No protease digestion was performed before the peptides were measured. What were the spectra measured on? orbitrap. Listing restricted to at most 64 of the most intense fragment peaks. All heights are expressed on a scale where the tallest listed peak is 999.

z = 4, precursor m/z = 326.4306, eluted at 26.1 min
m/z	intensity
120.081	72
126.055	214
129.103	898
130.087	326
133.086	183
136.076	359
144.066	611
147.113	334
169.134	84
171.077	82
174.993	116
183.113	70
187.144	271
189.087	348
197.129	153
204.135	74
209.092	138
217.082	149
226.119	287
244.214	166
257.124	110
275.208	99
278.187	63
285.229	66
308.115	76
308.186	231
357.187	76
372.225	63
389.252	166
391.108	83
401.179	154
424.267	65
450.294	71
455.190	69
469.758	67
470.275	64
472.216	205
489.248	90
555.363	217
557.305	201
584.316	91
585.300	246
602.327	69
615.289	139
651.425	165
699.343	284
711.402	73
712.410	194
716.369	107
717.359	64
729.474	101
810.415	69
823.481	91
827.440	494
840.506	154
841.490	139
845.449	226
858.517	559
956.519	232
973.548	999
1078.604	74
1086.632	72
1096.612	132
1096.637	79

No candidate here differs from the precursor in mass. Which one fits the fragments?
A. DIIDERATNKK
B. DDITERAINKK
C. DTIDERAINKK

Choice C, DTIDERAINKK. Series b and y, matched ions: 3 for A, 5 for B and 8 for C.

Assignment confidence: 99%
Fragment matches: 147.113 y1, 275.208 y2, 389.252 y3, 729.474 y6, 858.517 y7, 973.548 y8, 1086.632 y9, 217.082 b2, 129.103 y1-H2O, 130.087 y1-NH3, 372.225 y3-NH3, 840.506 y7-H2O, 841.490 y7-NH3, 956.519 y8-NH3, 189.087 a2, 357.187 ERA internal, 401.179 DER internal, 470.275 ERAI internal, 472.216 DERA internal